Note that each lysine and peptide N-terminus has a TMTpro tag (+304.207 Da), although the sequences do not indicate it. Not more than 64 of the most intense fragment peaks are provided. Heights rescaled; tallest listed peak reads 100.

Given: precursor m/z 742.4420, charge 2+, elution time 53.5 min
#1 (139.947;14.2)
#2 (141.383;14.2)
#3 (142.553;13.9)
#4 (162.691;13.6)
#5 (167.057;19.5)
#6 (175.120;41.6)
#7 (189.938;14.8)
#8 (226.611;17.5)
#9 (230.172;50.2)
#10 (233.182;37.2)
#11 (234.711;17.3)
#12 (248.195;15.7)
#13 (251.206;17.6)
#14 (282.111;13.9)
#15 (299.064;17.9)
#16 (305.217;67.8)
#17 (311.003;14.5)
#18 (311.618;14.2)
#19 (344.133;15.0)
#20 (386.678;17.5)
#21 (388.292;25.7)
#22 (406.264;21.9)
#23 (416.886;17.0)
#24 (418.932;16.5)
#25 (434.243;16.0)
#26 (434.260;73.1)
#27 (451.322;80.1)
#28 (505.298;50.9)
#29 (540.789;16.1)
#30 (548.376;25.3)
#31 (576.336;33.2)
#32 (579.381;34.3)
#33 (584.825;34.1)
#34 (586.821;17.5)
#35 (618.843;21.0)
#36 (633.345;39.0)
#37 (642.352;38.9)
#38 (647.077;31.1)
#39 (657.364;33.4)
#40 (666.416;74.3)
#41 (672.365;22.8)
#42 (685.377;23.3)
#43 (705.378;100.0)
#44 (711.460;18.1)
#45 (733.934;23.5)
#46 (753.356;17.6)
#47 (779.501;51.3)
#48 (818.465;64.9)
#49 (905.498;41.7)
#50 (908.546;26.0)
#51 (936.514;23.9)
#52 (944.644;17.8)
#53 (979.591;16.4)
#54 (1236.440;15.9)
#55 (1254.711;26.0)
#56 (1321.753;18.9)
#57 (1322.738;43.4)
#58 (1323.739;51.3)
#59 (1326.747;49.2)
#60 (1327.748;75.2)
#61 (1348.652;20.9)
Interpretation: EAAELSQK
Certainty: 99%
Next best: none
Chemical formula: C52[13C]14H112N12[15N]4O21
Calculated monoisotopic mass: 1482.8539 Da
Share of listed intensity explained: 39%
Backbone bonds with an ion: 7 of 7
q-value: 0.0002
Source protein: Arf-GAP with Rho-GAP domain, ANK repeat and PH domain-containing protein 3 (Arap3, Q8R5G7)
Annotation:
#1 (139.947;14.2) unassigned
#2 (141.383;14.2) unassigned
#3 (142.553;13.9) unassigned
#4 (162.691;13.6) unassigned
#5 (167.057;19.5) unassigned
#6 (175.120;41.6) unassigned
#7 (189.938;14.8) unassigned
#8 (226.611;17.5) unassigned
#9 (230.172;50.2) unassigned
#10 (233.182;37.2) unassigned
#11 (234.711;17.3) unassigned
#12 (248.195;15.7) unassigned
#13 (251.206;17.6) unassigned
#14 (282.111;13.9) unassigned
#15 (299.064;17.9) unassigned
#16 (305.217;67.8) cleaved tag
#17 (311.003;14.5) unassigned
#18 (311.618;14.2) unassigned
#19 (344.133;15.0) unassigned
#20 (386.678;17.5) unassigned
#21 (388.292;25.7) unassigned
#22 (406.264;21.9) a1
#23 (416.886;17.0) unassigned
#24 (418.932;16.5) unassigned
#25 (434.243;16.0) unassigned
#26 (434.260;73.1) b1
#27 (451.322;80.1) y1
#28 (505.298;50.9) b2
#29 (540.789;16.1) unassigned
#30 (548.376;25.3) unassigned
#31 (576.336;33.2) b3
#32 (579.381;34.3) y2
#33 (584.825;34.1) unassigned
#34 (586.821;17.5) unassigned
#35 (618.843;21.0) unassigned
#36 (633.345;39.0) unassigned
#37 (642.352;38.9) unassigned
#38 (647.077;31.1) unassigned
#39 (657.364;33.4) unassigned
#40 (666.416;74.3) y3
#41 (672.365;22.8) unassigned
#42 (685.377;23.3) unassigned
#43 (705.378;100.0) b4
#44 (711.460;18.1) unassigned
#45 (733.934;23.5) unassigned
#46 (753.356;17.6) unassigned
#47 (779.501;51.3) y4
#48 (818.465;64.9) b5
#49 (905.498;41.7) b6
#50 (908.546;26.0) y5
#51 (936.514;23.9) unassigned
#52 (944.644;17.8) unassigned
#53 (979.591;16.4) y6
#54 (1236.440;15.9) unassigned
#55 (1254.711;26.0) unassigned
#56 (1321.753;18.9) unassigned
#57 (1322.738;43.4) unassigned
#58 (1323.739;51.3) unassigned
#59 (1326.747;49.2) unassigned
#60 (1327.748;75.2) unassigned
#61 (1348.652;20.9) unassigned

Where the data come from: organism=Mus musculus. Recorded for this sample: run type: fraction series; material: cerebellum; fraction: 54. Proteolysis was carried out with trypsin. Spectra from Orbitrap Exploris 480, fragmentation method HCD.